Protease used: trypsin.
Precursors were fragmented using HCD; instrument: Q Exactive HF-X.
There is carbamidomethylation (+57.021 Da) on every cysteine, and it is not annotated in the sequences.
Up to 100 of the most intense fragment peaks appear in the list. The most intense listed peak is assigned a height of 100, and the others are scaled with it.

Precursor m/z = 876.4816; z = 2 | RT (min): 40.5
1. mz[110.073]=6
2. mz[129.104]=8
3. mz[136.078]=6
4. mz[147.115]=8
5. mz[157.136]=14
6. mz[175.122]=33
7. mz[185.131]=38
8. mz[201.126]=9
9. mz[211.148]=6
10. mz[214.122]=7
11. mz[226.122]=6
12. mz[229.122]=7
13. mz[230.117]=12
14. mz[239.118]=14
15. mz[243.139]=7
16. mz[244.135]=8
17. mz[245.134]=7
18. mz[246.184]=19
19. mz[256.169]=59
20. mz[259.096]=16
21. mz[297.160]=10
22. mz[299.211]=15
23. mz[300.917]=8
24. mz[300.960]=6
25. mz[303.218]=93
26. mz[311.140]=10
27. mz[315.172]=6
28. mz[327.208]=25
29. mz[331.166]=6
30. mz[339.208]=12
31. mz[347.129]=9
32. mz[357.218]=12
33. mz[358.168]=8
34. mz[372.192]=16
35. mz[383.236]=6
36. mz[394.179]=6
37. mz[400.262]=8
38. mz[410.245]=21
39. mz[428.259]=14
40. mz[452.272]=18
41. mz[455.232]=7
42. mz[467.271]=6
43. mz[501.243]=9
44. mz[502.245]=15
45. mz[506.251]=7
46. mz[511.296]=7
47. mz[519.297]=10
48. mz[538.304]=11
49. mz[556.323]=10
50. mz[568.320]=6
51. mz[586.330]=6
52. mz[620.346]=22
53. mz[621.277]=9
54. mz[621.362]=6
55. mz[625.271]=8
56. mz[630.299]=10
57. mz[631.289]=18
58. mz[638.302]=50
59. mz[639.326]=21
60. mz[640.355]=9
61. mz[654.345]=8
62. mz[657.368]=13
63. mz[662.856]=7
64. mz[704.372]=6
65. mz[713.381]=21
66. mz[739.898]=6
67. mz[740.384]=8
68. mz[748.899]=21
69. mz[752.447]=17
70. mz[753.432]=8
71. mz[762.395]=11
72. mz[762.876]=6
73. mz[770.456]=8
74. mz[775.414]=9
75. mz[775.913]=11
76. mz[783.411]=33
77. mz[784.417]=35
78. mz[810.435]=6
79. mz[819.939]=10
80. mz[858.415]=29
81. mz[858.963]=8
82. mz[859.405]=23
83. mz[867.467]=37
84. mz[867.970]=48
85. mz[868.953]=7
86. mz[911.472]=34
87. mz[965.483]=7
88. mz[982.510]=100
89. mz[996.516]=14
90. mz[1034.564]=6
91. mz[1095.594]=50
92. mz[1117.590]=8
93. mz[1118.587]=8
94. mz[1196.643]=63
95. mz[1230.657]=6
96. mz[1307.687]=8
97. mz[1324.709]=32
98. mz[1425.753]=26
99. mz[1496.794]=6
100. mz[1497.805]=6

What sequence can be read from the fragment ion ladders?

The precursor is at m/z 876.4816, its charge is 2+, and its neutral mass is 1750.949 Da.

y ladder as read from the C-terminus, with water plus a proton (19.018) as the base:
y1 175.122: +156.104 = R
y2 303.218: +128.096 = K
y4 519.297: +216.079 = tentatively D + T, or E + S, order unknown
y5 620.346: +101.049 = T
y6 783.411: +163.065 = Y
y7 911.472: +128.061 = Q
y8 982.510: +71.038 = A
y9 1095.594: +113.084 = L/I
y10 1196.643: +101.049 = T
y11 1324.709: +128.066 = Q
y12 1425.753: +101.044 = T
y13 1496.794: +71.041 = A
Spacing between the final y ion and MH+: 255.16 = tentatively R + V, order unknown

b ladder (N-terminus first), start = proton (1.007):
b2 185.131: +184.124 = tentatively A + L/I, order unknown
b3 256.169: +71.038 = A
b4 327.208: +71.039 = A
b5 428.259: +101.051 = T
b7 657.368: +229.109 = tentatively Q + T, order unknown
b8 770.456: +113.088 = L/I

The steps fix [184.124]AATQTLAQYT[216.079]KR, where a mass stands for residues that they leave open. Read L as L or I.

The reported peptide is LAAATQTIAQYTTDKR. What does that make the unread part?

184.124 Da is LA, whose residues add up to 184.121.
216.079 Da is TD, whose residues add up to 216.075.
Its calculated mass is 1750.921 Da, and the precursor gives 1750.949.

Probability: 0.99
Labelled peaks:
mz,ion
136.078,imm Y
157.136,a2
175.122,y1
185.131,b2
214.122,int AAA
230.117,int TQ
244.135,int DK
256.169,b3
299.211,a4
303.218,y2
315.172,int AAAT
327.208,b4
331.166,int TQT
372.192,int AATQ
400.262,a5
410.245,b5-H2O
428.259,b5
519.297,y4
538.304,b6-H2O
620.346,y5
654.345,y11-NH3 2+
657.368,b7
662.856,y11 2+
704.372,y12-H2O 2+
713.381,y12 2+
739.898,y13-H2O 2+
740.384,y13-NH3 2+
748.899,y13 2+
752.447,b8-H2O
753.432,b8-NH3
770.456,b8
775.414,y14-H2O 2+
775.913,y14-NH3 2+
783.411,y6
784.417,y14 2+
819.939,y15 2+
867.467,precursor-H2O 2+
867.970,precursor-NH3 2+
911.472,y7
965.483,y8-NH3
982.510,y8
1095.594,y9
1196.643,y10
1307.687,y11-NH3
1324.709,y11
1425.753,y12
1496.794,y13
1497.805,y13 M+1